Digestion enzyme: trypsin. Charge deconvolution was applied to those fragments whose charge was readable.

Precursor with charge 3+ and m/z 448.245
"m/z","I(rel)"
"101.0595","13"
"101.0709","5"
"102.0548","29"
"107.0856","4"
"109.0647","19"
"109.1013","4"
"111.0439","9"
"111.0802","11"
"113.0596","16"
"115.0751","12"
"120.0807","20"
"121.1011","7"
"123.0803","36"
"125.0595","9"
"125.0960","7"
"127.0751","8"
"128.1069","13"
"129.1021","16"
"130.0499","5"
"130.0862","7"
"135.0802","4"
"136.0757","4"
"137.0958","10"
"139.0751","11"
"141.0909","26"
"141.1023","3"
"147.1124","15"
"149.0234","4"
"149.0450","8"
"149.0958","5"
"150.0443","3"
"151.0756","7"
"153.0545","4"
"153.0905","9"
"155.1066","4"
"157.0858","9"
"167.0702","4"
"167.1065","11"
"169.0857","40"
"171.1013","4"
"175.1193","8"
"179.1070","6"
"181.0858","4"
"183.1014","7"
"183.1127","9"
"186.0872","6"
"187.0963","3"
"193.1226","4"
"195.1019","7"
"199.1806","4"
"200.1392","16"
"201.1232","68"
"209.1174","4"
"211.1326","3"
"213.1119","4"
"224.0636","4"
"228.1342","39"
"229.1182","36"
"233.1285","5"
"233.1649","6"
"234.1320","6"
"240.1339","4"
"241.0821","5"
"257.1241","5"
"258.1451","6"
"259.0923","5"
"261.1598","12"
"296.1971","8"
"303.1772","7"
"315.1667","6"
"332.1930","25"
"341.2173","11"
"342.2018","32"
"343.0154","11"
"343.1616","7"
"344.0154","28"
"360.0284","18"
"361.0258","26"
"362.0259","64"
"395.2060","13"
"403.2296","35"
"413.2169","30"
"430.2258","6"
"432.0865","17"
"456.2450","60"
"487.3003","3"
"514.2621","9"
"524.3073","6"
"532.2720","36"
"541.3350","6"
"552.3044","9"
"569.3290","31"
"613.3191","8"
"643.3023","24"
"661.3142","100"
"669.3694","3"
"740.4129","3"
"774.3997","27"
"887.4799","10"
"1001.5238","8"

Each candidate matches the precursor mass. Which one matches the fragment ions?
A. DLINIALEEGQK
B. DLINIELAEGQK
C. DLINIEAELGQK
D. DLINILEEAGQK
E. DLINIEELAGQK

The answer is D. b and y ion matches: 9 for A, 10 for B, 9 for C, 12 for D and 10 for E.

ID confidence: confident
Annotated peaks: imm(Q) 101.0709; imm(E) 102.0548; y1-H2O 129.1021; y1-NH3 130.0862; y1 147.1124; a2 201.1232; b2 229.1182; internal AGQ 257.1241; y2-NH3 258.1451; y3-NH3 315.1667; y3 332.1930; internal LIN 341.2173; b3 342.2018; y4 403.2296; b4 456.2450; y5-H2O 514.2621; y5 532.2720; a5 541.3350; b5-NH3 552.3044; b5 569.3290; y6-H2O 643.3023; y6 661.3142; y7 774.3997; y8 887.4799; y9 1001.5238